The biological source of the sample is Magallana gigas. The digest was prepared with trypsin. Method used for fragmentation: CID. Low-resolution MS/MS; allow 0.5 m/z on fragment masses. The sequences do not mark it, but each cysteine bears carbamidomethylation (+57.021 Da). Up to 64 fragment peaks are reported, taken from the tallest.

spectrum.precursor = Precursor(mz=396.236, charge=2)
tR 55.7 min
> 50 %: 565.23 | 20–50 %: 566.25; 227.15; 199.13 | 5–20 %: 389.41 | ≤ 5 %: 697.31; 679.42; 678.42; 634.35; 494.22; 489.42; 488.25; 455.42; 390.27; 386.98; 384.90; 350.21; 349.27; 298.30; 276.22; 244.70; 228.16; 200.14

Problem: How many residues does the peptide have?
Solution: A total of 7 residues.

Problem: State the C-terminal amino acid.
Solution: Lysine, K.

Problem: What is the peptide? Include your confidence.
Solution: LIAEAFK (fairly confident)

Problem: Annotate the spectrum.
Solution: [(199.13, "a2"), (227.15, "b2"), (494.22, "y4"), (565.23, "y5"), (566.25, "y5 isotope"), (678.42, "y6"), (679.42, "y6 isotope")]